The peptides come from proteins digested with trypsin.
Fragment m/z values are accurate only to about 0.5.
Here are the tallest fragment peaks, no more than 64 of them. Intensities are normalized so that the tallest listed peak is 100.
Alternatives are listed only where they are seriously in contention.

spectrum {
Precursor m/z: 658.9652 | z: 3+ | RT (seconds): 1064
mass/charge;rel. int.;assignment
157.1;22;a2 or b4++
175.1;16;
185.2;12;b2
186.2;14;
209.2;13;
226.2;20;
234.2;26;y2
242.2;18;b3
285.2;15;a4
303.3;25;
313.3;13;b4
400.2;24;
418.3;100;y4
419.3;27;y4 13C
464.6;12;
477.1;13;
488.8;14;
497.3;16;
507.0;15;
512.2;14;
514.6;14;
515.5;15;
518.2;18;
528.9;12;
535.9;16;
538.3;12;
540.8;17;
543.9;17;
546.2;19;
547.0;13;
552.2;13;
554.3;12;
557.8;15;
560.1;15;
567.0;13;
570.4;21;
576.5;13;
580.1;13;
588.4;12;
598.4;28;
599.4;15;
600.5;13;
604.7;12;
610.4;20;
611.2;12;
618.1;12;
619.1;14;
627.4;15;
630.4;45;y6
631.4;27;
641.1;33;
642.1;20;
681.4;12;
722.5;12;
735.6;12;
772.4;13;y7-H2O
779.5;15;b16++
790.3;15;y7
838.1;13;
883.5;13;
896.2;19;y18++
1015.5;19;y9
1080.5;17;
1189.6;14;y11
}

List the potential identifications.
SPGANSNSASSPKC[+57.0215]PDPSSK
Confidence in the match: near certain

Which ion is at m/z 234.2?
m/z 234.2 represents y2, namely the last 2 residues (SK), charge 1+.

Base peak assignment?
At m/z 418.3: y4, corresponding to the last 4 residues (PSSK), charge 1+.

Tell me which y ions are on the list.
y2, y4, y6, y7, y9, y11 and y18.

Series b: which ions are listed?
b2, b3, b4 and b16.